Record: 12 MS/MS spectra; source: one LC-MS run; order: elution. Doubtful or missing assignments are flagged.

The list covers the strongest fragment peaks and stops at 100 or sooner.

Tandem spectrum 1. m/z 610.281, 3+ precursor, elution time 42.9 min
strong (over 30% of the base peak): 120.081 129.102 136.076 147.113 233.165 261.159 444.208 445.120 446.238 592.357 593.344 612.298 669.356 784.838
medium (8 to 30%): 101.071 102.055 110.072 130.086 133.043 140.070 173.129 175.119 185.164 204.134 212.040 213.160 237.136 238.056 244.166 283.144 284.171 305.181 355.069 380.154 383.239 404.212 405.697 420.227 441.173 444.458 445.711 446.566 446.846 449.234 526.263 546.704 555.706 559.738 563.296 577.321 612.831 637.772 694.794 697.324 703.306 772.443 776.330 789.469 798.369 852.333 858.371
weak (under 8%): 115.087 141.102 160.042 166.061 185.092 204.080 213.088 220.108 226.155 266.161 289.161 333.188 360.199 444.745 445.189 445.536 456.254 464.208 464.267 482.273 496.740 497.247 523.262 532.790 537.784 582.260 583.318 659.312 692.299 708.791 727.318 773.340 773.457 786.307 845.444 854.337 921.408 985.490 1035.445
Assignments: 147.113 (y1 +K), 204.134 (y2 +G), 305.181 (y3 +T), 449.234 (y5 +GS), 727.318 (y7 +YD), 921.408 (y8 +H(+57.02)), 1035.445 (y9 +N), 582.260 (y10^2+ +Q), 703.306 (y12^2+ +NQ), 784.838 (y13^2+ +Y), 858.371 (y14^2+ +F), 261.159 (b2 +IF), 129.102 (y1-H2O), 130.086 (y1-NH3), 637.772 (y11-NH3^2+), 694.794 (y12-NH3^2+), 776.330 (y13-NH3^2+), 233.165 (a2), 101.071 (imm(Q)), 110.072 (imm(H)), 120.081 (imm(F)), 136.076 (imm(Y))
Best match: IFYNQQNH(+57.02)YDGSTGK
ID confidence: 85%
Calculated mass: 1827.8176 Da
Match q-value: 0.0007
Precursor neutral mass: 1827.821 Da

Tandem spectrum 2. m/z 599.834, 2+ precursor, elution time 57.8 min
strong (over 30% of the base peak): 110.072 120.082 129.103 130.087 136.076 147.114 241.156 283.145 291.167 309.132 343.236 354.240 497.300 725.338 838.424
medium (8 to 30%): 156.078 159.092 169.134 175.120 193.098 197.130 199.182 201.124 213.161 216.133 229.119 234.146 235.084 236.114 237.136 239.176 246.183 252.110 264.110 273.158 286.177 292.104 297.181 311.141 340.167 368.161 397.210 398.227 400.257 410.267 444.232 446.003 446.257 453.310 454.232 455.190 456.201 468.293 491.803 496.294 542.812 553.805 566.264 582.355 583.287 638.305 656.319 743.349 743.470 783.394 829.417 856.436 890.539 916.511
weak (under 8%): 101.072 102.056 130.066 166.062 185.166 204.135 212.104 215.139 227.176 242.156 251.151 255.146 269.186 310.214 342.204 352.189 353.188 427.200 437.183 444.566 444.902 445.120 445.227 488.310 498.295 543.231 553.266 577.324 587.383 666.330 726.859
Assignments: 147.114 (y1 +K), 246.183 (y2 +V), 343.236 (y3 +P), 444.232 (b3 +(+57.02)-C(+57.02)LL), 743.349 (b6 +NNA), 856.436 (b7 +L), 129.103 (y1-H2O), 130.087 (y1-NH3), 725.338 (b6-H2O), 838.424 (b7-H2O)
Best match: (+57.02)-C(+57.02)LLNNALPVK
ID confidence: 40%
Precursor neutral mass: 1197.653 Da

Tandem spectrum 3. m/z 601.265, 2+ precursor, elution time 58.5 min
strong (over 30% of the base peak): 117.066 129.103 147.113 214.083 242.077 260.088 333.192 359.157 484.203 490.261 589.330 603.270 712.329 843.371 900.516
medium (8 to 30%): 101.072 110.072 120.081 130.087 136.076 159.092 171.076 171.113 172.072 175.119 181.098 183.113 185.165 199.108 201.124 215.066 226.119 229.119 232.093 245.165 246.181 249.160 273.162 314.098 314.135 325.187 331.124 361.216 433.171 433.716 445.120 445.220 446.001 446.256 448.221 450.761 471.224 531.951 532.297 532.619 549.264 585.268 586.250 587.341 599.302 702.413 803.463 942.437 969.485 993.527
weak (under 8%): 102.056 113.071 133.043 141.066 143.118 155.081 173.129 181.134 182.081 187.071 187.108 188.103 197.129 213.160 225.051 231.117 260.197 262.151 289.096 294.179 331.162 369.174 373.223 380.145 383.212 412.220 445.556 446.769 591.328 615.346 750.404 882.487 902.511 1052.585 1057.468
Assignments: 147.113 (y1 +K), 333.192 (y2 +W), 448.221 (y3 +D), 549.264 (y4 +T), 712.329 (y5 +Y), 843.371 (y6 +M), 942.437 (y7 +V), 1057.468 (y8 +D), 260.088 (b2 +(+57.02)-SD), 359.157 (b3 +V), 129.103 (y1-H2O), 130.087 (y1-NH3), 242.077 (b2-H2O), 117.066 (a1), 232.093 (a2), 331.162 (a3), 380.145 (internal YTD), 136.076 (imm(Y)), 159.092 (imm(W))
Best match: (+57.02)-SDVMYTDWK
ID confidence: 85%
Calculated mass: 1200.5121 Da
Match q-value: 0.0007
Precursor neutral mass: 1200.515 Da

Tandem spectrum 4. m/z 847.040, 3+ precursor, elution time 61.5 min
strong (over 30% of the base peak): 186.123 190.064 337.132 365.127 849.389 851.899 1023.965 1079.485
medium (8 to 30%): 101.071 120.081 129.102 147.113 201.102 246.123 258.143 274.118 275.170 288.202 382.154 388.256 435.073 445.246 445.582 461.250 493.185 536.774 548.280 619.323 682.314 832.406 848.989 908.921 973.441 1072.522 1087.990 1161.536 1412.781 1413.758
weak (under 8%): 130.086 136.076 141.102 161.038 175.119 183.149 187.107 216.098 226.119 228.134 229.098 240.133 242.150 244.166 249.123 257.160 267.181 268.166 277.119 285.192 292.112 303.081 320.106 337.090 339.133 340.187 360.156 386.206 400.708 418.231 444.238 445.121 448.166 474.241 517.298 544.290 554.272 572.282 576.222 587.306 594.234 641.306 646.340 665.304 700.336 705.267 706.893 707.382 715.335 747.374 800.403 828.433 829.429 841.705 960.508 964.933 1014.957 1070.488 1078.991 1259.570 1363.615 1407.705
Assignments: 147.113 (y1 +K), 275.170 (y2 +Q), 388.256 (y3 +L), 517.298 (y4 +E), 646.340 (y5 +E), 832.406 (y7 +GE), 960.508 (y8 +K), 1363.615 (y11 +C(+57.02)QD), 682.314 (y11^2+), 851.899 (y14^2+ +PLE), 908.921 (y15^2+ +N), 973.441 (y16^2+ +E), 1023.965 (y17^2+ +T), 1087.990 (y18^2+ +Q), 1161.536 (y19^2+ +F), 365.127 (b2 +(+57.02)-C(+57.02)F), 493.185 (b3 +Q), 594.234 (b4 +T), 129.102 (y1-H2O), 130.086 (y1-NH3), 257.160 (y2-H2O), 258.143 (y2-NH3), 964.933 (y16-NH3^2+), 1014.957 (y17-H2O^2+), 1078.991 (y18-H2O^2+), 1079.485 (y18-NH3^2+), 576.222 (b4-H2O), 705.267 (b5-H2O), 190.064 (a1), 337.132 (a2), 186.123 (internal KG), 242.150 (internal LQ), 340.187 (internal PLE), 101.071 (imm(Q)), 120.081 (imm(F))
Best match: (+57.02)-C(+57.02)FQTENPLEC(+57.02)QDKGEEELQK
ID confidence: 75%
Precursor neutral mass: 2538.098 Da

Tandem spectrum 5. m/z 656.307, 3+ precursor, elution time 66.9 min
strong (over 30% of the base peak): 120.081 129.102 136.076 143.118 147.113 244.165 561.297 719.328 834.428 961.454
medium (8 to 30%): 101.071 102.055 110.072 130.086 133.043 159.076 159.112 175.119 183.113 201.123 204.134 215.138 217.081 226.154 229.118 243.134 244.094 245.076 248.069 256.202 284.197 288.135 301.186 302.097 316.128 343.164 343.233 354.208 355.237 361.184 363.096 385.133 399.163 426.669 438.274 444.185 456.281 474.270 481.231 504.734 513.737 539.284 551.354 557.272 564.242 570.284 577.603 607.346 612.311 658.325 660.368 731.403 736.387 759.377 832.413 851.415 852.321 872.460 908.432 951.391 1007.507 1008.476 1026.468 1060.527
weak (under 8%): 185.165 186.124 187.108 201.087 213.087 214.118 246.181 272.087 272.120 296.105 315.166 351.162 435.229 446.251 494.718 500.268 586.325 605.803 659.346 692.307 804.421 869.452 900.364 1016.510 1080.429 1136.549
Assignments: 147.113 (y1 +K), 204.134 (y2 +G), 564.242 (y5 +C(+57.02)AE), 692.307 (y6 +Q), 852.321 (y7 +C(+57.02)), 426.669 (y7^2+), 951.391 (y8 +V), 1080.429 (y9 +E), 284.197 (b2 +(+57.02)-LL), 355.237 (b3 +A), 456.281 (b4 +T), 1016.510 (b9), 129.102 (y1-H2O), 130.086 (y1-NH3), 186.124 (y2-H2O), 187.108 (y2-NH3), 315.166 (y3-H2O), 438.274 (b4-H2O), 551.354 (b5-H2O), 869.452 (b8-H2O), 143.118 (a1), 256.202 (a2), 101.071 (imm(Q)), 102.055 (imm(E)), 133.043 (imm(C(cam)))
Best match: (+57.02)-LLATLC(+57.02)SAEVC(+57.02)QC(+57.02)AEGK
ID confidence: 70%
Precursor neutral mass: 1965.899 Da

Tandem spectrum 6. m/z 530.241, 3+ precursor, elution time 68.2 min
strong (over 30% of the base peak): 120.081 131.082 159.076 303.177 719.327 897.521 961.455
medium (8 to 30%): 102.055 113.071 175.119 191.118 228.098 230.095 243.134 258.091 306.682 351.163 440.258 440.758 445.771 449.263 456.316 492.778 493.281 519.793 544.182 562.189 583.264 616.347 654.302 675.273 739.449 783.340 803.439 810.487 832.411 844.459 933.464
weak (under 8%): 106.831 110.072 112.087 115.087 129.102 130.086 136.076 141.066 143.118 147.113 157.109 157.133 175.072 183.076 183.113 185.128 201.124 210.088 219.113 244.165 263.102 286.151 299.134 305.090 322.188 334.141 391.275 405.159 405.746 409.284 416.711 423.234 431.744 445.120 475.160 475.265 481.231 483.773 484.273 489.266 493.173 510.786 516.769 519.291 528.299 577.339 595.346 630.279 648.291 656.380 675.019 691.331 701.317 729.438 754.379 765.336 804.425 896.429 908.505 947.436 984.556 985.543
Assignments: 175.119 (y1 +R), 322.188 (y2 +F), 423.234 (y3 +T), 583.264 (y4 +C(+57.02)), 654.302 (y5 +A), 783.340 (y6 +E), 896.429 (y7 +L), 305.090 (b2 +(+57.02)-C(+57.02)S), 493.173 (b4 +TS), 157.109 (y1-H2O), 765.336 (y6-H2O), 475.160 (b4-H2O), 562.189 (b5-H2O), 675.273 (b6-H2O), 102.055 (imm(E)), 112.087 (imm(R-NH3)), 120.081 (imm(F))
Best match: (+57.02)-C(+57.02)STSSLLEAC(+57.02)TFR
ID confidence: 35%
Precursor neutral mass: 1587.701 Da

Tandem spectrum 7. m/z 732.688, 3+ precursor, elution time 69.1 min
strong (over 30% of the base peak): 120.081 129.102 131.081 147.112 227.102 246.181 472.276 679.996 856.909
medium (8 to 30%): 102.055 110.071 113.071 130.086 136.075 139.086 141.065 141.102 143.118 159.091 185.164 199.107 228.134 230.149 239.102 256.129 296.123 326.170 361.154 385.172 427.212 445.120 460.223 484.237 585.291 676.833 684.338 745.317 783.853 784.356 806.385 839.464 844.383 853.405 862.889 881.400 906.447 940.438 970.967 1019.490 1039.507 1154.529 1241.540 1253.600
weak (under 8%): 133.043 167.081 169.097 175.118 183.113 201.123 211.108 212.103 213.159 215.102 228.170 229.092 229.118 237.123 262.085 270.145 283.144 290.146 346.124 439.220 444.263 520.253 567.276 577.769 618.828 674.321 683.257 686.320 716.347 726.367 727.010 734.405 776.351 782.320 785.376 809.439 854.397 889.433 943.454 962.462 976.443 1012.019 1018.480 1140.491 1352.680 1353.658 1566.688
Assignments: 147.112 (y1 +K), 246.181 (y2 +V), 472.276 (y4 +PE), 716.347 (y6 +ED), 853.405 (y7 +H), 940.438 (y8 +S), 1039.507 (y9 +V), 520.253 (y9^2+), 1154.529 (y10 +D), 577.769 (y10^2+), 1253.600 (y11 +V), 1352.680 (y12 +V), 676.833 (y12^2+), 726.367 (y13^2+ +V), 806.385 (y14^2+ +C(+57.02)), 856.909 (y15^2+ +T), 906.447 (y16^2+ +V), 970.967 (y17^2+ +E), 1019.490 (y18^2+ +P), 679.996 (y18^3+), 256.129 (b2 +(+57.02)-TP), 385.172 (b3 +E), 484.237 (b4 +V), 585.291 (b5 +T), 745.317 (b6 +C(+57.02)), 844.383 (b7 +V), 943.454 (b8 +V), 862.889 (b15^2+), 129.102 (y1-H2O), 130.086 (y1-NH3), 228.170 (y2-H2O), 962.462 (y17-NH3^2+), 567.276 (b5-H2O), 131.081 (a1), 228.134 (a2), 727.010 (precursor-NH3^3+), 183.113 (internal VT-H2O), 199.107 (internal PE-CO), 201.123 (internal VT), 211.108 (internal EV-H2O), 215.102 (internal VD), 227.102 (internal PE), 229.118 (internal EV), 262.085 (internal TC(+57.02)), 326.170 (internal PEV), 361.154 (internal VTC(+57.02)), 460.223 (internal VTC(+57.02)V), 686.320 (internal PEVTC(+57.02)V), 102.055 (imm(E)), 110.071 (imm(H)), 133.043 (imm(C(cam)))
Best match: (+57.02)-TPEVTC(+57.02)VVVDVSHEDPEVK
ID confidence: 75%
Precursor neutral mass: 2195.042 Da

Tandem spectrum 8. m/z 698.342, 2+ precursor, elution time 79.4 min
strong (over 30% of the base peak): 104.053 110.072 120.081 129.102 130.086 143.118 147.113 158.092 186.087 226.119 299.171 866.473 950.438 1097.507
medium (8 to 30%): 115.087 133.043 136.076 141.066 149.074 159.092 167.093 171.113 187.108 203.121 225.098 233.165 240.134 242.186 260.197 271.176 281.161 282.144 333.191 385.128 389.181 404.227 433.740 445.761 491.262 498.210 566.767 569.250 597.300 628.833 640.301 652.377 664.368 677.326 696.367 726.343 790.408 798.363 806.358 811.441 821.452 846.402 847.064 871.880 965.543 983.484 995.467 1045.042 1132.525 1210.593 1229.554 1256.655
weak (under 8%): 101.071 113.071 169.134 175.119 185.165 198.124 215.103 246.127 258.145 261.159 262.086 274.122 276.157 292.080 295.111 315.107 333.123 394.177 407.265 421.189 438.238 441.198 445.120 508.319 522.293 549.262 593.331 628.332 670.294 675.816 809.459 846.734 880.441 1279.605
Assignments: 147.113 (y1 +K), 333.191 (y2 +W), 404.227 (y3 +A), 491.262 (y4 +S), 677.326 (y5 +E(+57.02)), 790.408 (y6 +L), 950.438 (y7 +C(+57.02)), 1097.507 (y8 +F), 549.262 (y8^2+), 1210.593 (y9 +L), 186.087 (b2 +NA), 299.171 (b3 +L), 129.102 (y1-H2O), 130.086 (y1-NH3), 281.161 (b3-H2O), 282.144 (b3-NH3), 158.092 (a2), 271.176 (a3), 421.189 (internal LFC(+57.02)), 120.081 (imm(F)), 133.043 (imm(C(cam))), 159.092 (imm(W))
Best match: NALFC(+57.02)LE(+57.02)SAWK
ID confidence: 90%
Calculated mass: 1394.6653 Da
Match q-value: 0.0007
Precursor neutral mass: 1394.669 Da

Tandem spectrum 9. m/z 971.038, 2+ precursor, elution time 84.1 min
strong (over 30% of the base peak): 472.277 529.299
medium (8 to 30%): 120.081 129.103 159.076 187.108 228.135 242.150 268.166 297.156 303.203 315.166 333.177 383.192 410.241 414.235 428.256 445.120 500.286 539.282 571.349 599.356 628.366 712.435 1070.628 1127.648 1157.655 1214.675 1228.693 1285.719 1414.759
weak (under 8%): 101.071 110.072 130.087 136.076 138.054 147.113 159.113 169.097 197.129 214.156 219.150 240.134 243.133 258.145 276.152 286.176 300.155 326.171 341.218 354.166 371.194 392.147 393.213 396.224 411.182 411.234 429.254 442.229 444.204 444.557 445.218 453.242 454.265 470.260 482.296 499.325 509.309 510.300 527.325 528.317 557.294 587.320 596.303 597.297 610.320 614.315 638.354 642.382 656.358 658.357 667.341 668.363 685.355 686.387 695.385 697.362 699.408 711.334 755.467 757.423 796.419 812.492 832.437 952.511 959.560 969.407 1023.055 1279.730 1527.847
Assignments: 147.113 (y1 +K), 333.177 (y2 +E(+57.02)), 529.299 (y4 +PV), 628.366 (y5 +V), 699.408 (y6 +A), 812.492 (y7 +L), 959.560 (y8 +F), 1127.648 (y10 +PA), 1214.675 (y11 +S), 1285.719 (y12 +A), 1414.759 (y13 +E), 1527.847 (y14 +L), 187.108 (b2 +VS), 286.176 (b3 +V), 414.235 (b4 +Q), 527.325 (b5 +L), 656.358 (b6 +E), 129.103 (y1-H2O), 130.087 (y1-NH3), 315.166 (y2-H2O), 169.097 (b2-H2O), 268.166 (b3-H2O), 396.224 (b4-H2O), 509.309 (b5-H2O), 638.354 (b6-H2O), 796.419 (b8-H2O), 159.113 (a2), 499.325 (a5), 341.218 (internal VQL), 371.194 (internal QLE), 383.192 (internal PVE(+57.02)), 442.229 (internal QLEA), 470.260 (internal VQLE), 500.286 (internal PAFLA), 599.356 (internal PAFLAV), 101.071 (imm(Q)), 120.081 (imm(F))
Best match: VSVQLEASPAFLAVPVE(+57.02)K
ID confidence: 65%
Precursor neutral mass: 1940.061 Da

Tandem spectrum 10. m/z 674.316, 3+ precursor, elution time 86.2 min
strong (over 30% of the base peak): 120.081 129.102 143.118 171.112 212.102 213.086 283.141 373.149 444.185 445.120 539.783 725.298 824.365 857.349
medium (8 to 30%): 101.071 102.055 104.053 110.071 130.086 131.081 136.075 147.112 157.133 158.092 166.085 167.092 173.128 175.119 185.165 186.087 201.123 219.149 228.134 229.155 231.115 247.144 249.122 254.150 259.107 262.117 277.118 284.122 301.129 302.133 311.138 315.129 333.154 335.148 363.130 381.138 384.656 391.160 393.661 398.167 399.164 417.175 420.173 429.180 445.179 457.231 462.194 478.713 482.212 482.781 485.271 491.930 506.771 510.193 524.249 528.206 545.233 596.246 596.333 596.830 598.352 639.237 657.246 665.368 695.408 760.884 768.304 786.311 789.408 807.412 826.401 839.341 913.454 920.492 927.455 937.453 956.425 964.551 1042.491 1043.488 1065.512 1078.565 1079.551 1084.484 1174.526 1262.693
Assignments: 175.119 (y1 +R), 335.148 (y2 +C(+57.02)), 482.212 (y3 +F), 725.298 (y5 +EN), 824.365 (y6 +V), 937.453 (y7 +L), 1065.512 (y8 +Q), 786.311 (b6), 393.661 (b6^2+), 857.349 (b7 +A), 429.180 (b7^2+), 956.425 (b8 +V), 478.713 (b8^2+), 1084.484 (b9 +Q), 158.092 (y1-NH3), 524.249 (y8-H2O^2+), 284.122 (b4-H2O^2+), 768.304 (b6-H2O), 384.656 (b6-H2O^2+), 839.341 (b7-H2O), 420.173 (b7-H2O^2+), 167.092 (a1), 391.160 (internal QDF), 101.071 (imm(Q)), 102.055 (imm(E)), 110.071 (imm(H)), 120.081 (imm(F))
Best match: (+57.02)-HQDFNSAVQLVENFC(+57.02)R
ID confidence: 35%
Runners-up: H(+57.02)QDFNSAVQLVENFC(+57.02)R [30%]
Too few site-determining ions to place the modification firmly.
Precursor neutral mass: 2019.926 Da

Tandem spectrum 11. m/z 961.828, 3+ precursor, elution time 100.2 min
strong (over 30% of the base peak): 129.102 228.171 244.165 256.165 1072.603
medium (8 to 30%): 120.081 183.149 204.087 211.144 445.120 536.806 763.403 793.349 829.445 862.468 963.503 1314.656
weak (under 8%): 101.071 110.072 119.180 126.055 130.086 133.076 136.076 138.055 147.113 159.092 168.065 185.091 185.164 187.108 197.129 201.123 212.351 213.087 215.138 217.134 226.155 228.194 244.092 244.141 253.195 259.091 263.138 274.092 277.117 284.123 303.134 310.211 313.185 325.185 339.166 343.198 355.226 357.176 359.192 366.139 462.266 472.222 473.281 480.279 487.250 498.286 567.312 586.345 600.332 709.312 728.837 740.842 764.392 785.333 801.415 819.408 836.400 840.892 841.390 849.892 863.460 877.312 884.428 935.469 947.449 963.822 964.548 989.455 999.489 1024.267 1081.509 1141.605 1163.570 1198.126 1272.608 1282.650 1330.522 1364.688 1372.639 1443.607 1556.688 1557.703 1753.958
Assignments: 147.113 (y1 +K), 244.165 (y2 +P), 359.192 (y3 +D), 487.250 (y4 +Q), 600.332 (y5 +I), 763.403 (y6 +Y), 862.468 (y7 +V), 1072.603 (y9 +PL), 536.806 (y9^2+), 1314.656 (y22^2+), 256.165 (b2 +(+57.02)-VV), 343.198 (b3 +S), 728.837 (b12^2+), 793.349 (b13^2+ +E), 849.892 (b14^2+ +L), 130.086 (y1-NH3), 226.155 (y2-H2O), 1282.650 (y22-CH4SO^2+), 325.185 (b3-H2O), 472.222 (b4-H2O), 840.892 (b14-H2O^2+), 841.390 (b14-NH3^2+), 129.102 (a1), 228.171 (a2), 183.149 (internal PL-CO), 185.091 (internal DP-CO), 187.108 (internal VS), 211.144 (internal PL), 213.087 (internal DP), 244.092 (internal EN), 263.138 (internal VY), 310.211 (internal PLV), 339.166 (internal LNE-H2O), 357.176 (internal LNE), 567.312 (internal PLNEL), 101.071 (imm(Q)), 110.072 (imm(H)), 120.081 (imm(F)), 136.076 (imm(Y))
Best match: (+57.02)-VVSM(+15.99)DENFHPLNELIPLVYIQDPK
ID confidence: 75%
Precursor neutral mass: 2882.462 Da

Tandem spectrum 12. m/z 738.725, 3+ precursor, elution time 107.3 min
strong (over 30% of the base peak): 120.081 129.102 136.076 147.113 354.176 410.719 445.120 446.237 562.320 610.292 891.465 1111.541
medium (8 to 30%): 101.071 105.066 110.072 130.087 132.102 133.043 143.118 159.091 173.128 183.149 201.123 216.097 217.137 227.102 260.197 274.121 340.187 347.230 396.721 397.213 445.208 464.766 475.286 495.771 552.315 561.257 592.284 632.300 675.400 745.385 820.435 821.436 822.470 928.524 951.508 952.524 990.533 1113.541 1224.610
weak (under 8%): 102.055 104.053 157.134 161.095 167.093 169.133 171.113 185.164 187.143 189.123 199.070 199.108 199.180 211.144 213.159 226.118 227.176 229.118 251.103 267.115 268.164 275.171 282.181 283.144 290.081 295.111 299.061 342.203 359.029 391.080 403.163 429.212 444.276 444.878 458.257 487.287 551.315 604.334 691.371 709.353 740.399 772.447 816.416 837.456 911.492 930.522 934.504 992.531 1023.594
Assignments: 147.113 (y1 +K), 260.197 (y2 +I), 347.230 (y3 +S), 475.286 (y4 +Q), 562.320 (y5 +S), 675.400 (y6 +I), 822.470 (y7 +F), 951.508 (y8 +E), 1111.541 (y9 +C(+57.02)), 610.292 (b5), 354.176 (b6^2+ +P), 820.435 (b7 +L), 410.719 (b7^2+), 891.465 (b8 +A), 446.237 (b8^2+), 990.533 (b9 +V), 495.771 (b9^2+), 552.315 (b10^2+ +L), 129.102 (y1-H2O), 130.087 (y1-NH3), 458.257 (y4-NH3), 592.284 (b5-H2O), 167.093 (a1), 143.118 (internal AV-CO), 171.113 (internal AV), 173.128 (internal SI-CO), 183.149 (internal PL-CO), 185.164 (internal VL-CO), 201.123 (internal SI), 211.144 (internal PL), 213.159 (internal VL), 216.097 (internal TN), 274.121 (internal LC(+57.02)), 282.181 (internal PLA), 290.081 (internal C(+57.02)E), 403.163 (internal LC(+57.02)E), 101.071 (imm(Q)), 102.055 (imm(E)), 110.072 (imm(H)), 120.081 (imm(F)), 133.043 (imm(C(cam))), 821.436 (b7 iso1)
Best match: (+57.02)-HSITNPLAVLC(+57.02)EFISQSIK
ID confidence: 50%
Runners-up: H(+57.02)SITNPLAVLC(+57.02)EFISQSIK [20%]
Too few site-determining ions to place the modification firmly.
Precursor neutral mass: 2213.153 Da

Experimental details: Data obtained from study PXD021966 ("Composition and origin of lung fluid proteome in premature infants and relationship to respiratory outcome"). Source species: Homo sapiens. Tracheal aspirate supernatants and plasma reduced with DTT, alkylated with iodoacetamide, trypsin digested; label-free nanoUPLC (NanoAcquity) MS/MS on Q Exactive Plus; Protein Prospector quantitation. Peptides were generated by digestion with trypsin. Peptides were fragmented with HCD.